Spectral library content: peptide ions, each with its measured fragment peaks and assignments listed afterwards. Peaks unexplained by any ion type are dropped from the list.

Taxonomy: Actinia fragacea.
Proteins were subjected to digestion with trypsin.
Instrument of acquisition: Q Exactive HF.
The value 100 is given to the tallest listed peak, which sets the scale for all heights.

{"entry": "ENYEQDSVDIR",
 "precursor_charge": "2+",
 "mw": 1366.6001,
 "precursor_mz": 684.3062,
 "mz_array": [102.055,136.075,175.118,216.097,226.081,244.092,288.201,293.111,389.143,403.228,407.154,518.185,589.325,704.354,814.397,815.383,832.412,943.448,961.454,1124.511],
 "intensity_array": [13,98,29,14,26,43,100,14,17,18,14,9,38,40,11,20,72,11,51,37],
 "label": ["a1","imm Y","y1","a2","b2-H2O","b2","y2","int YE","b3-H2O","y3","b3","b4-H2O","y5","y6","y7-H2O","y7-NH3","y7","y8-H2O","y8","y9"]}
How sure: secure

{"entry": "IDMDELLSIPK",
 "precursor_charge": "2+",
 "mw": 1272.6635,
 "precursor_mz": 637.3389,
 "mz_array": [104.053,129.102,147.112,201.122,226.154,229.117,244.164,245.076,314.203,357.248,358.159,362.099,444.280,491.142,557.362,604.224,717.306,799.483,899.407,914.516,1045.555,1046.553,1160.579],
 "intensity_array": [11,16,16,18,17,33,100,9,6,8,24,8,17,7,10,21,14,14,13,35,11,11,47],
 "label": ["imm M","y1-H2O","y1","a2","y2-H2O","b2","y2","int DE","int LLS","y3","int DEL","int DMD","y4","int DMDE","y5","b5","b6","y7","b8-H2O","y8","y9","y9 isotope","y10"]}
How sure: secure

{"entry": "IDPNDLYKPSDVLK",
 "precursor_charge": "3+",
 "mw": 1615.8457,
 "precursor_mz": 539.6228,
 "mz_array": [129.102,130.086,136.075,147.112,201.122,229.117,260.196,327.128,359.264,399.186,412.218,440.212,442.154,474.292,603.273,640.361,646.344,658.373,694.870,786.469,949.539],
 "intensity_array": [100,32,58,75,89,61,43,72,27,17,14,26,14,16,13,15,22,90,90,24,34],
 "label": ["y1-H2O","y1-NH3","imm Y","y1","a2","b2","y2","int DPN","y3","int PSDV","a4","b4","int DPND","y4","int PNDLY","y6-H2O","y11++","y6","y12++","y7","y8"]}
How sure: secure

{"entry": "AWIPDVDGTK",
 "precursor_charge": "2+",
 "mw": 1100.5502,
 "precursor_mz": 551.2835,
 "mz_array": [129.102,130.086,147.112,159.091,213.086,230.128,230.148,248.160,258.123,305.180,312.155,366.181,420.206,427.180,519.275,585.247,634.300,713.342,731.353,844.429],
 "intensity_array": [12,4,10,9,8,31,15,4,100,13,5,10,8,8,14,3,6,7,90,16],
 "label": ["y1-H2O","y1-NH3","y1","imm W","int PD","a2","y2-H2O","y2","b2","y3","int PDV","y7++","y4","int PDVD","y5","int PDVDGT","y6","y7-H2O","y7","y8"]}
How sure: secure